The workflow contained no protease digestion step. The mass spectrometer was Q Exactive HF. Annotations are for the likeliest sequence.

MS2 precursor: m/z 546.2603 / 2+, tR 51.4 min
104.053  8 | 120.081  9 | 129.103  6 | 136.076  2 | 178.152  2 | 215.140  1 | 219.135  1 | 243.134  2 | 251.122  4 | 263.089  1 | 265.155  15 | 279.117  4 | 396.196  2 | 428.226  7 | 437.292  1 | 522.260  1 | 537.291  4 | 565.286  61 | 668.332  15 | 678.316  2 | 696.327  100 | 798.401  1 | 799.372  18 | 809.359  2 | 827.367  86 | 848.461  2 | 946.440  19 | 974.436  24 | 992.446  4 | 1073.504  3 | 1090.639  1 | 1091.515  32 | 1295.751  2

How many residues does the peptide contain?
Residue count: 9.

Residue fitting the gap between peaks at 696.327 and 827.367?
Observed 131.040, residue mass 131.040, matched to methionine (M).

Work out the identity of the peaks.
  265.155 y(2)+ +FV
  396.196 y(3)+ +M
  428.226 b(4)+
  565.286 b(5)+ +H
  696.327 b(6)+ +M
  827.367 b(7)+ +M
  974.436 b(8)+ +F
  678.316 b(6)-H2O+
  809.359 b(7)-H2O+
  537.291 a(5)+
  668.332 a(6)+
  799.372 a(7)+
  946.440 a(8)+
  1091.515 precursor+
  251.122 internal MF-CO
  263.089 internal MM
  279.117 internal MF
  104.053 immonium M
  120.081 immonium F

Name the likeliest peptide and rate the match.
RVGDHMMFV - confident

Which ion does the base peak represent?
m/z 696.327 is labelled b(6)+, which refers to the first 6 residues (RVGDHM), charge 1+.

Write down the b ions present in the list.
b4, b5, b6, b7 and b8.

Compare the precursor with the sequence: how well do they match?
+0.8 ppm, based on a calculated m/z of 546.2599.